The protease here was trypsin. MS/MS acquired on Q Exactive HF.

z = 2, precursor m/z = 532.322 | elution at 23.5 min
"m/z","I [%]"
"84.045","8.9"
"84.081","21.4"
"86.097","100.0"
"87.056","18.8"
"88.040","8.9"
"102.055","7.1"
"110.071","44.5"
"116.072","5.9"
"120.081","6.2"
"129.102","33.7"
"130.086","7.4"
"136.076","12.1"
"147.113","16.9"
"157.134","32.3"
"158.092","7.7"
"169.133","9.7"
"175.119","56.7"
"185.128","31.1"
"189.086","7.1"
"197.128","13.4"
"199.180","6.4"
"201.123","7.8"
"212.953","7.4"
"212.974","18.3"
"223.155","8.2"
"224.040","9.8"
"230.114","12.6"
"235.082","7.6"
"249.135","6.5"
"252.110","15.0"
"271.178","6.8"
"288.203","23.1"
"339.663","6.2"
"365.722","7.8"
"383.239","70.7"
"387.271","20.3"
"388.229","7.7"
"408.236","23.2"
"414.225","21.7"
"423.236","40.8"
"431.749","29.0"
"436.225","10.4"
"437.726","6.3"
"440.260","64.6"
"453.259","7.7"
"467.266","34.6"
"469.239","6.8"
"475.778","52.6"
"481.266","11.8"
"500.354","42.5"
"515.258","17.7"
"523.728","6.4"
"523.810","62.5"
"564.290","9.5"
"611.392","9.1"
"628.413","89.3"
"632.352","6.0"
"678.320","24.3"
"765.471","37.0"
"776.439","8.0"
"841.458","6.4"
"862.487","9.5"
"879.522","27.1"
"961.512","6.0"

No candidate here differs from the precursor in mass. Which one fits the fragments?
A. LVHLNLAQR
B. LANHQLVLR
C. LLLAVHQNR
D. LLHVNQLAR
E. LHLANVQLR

Candidate B, LANHQLVLR. Matching the b and y ions to the spectrum gives 2 for A, 14 for B, 2 for C, 2 for D and 4 for E.

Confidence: 0.99
Fragment ions:
86.097  L/I immonium
628.413  y5
383.239  y6^2
440.260  y7^2
523.810  precursor-NH3^2
175.119  y1
475.778  y8^2
110.071  H immonium
500.354  y4
765.471  y6
467.266  y8-NH3^2
157.134  a2
185.128  b2
431.749  y7-NH3^2
879.522  y7
408.236  a4
288.203  y2
387.271  y3
87.056  N immonium
252.110  internal NH
436.225  b4
862.487  y7-NH3
564.290  b5
611.392  y5-NH3
84.045  Q-NH3 immonium
776.439  b7
158.092  y1-NH3
271.178  a3